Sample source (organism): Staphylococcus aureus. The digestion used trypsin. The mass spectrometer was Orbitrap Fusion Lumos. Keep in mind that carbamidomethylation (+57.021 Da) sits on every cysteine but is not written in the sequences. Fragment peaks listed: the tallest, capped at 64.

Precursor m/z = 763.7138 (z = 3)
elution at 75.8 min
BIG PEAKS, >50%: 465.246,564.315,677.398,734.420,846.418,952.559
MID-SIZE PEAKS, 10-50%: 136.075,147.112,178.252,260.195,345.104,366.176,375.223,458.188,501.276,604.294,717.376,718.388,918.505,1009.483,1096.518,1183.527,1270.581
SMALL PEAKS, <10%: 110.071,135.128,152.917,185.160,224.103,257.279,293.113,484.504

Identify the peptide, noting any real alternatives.
DLHVVIGPSTSSSYEINDDIK
Estimated confidence: 0.99
Alternatives: n/a

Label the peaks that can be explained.
Imm-H 110.071 | Imm-Y 136.075 | y(1) 147.112 | y(2) 260.195 | internal YE 293.113 | internal NDD 345.104 | b(3) 366.176 | y(3) 375.223 | internal INDD 458.188 | b(4) 465.246 | b(10)-H2O++ 501.276 | b(5) 564.315 | y(5) 604.294 | b(6) 677.398 | y(6) 717.376 | b(7) 734.420 | y(7) 846.418 | b(9) 918.505 | y(8) 1009.483 | y(9) 1096.518 | y(11) 1270.581